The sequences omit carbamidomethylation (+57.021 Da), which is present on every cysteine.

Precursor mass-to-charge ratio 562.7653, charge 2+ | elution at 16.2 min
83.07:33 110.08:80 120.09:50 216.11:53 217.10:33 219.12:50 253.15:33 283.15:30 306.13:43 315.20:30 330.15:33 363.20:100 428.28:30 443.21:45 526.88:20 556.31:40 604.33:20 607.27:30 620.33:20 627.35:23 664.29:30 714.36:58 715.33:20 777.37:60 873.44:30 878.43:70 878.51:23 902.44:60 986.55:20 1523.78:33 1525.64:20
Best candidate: M(ox)VTLGEDTSR
How sure: near certain
PTMs: oxidation on M1; Intensity explained: 26%; Bond coverage: 5 of 9; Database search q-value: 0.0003; Order taken from the database: M1-V2, E6-D7, T8-R10
Fragment annotation:
363.20,y3
878.43,y8
777.37,y7
330.15,b3-H2O
664.29,y6
607.27,y5

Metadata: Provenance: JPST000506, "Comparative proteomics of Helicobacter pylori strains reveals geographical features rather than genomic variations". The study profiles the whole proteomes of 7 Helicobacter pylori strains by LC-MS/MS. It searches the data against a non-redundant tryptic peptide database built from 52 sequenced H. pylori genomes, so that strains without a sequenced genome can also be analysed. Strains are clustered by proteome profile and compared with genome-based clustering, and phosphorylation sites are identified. Sample details: organism: Helicobacter pylori. For digestion, trypsin was used.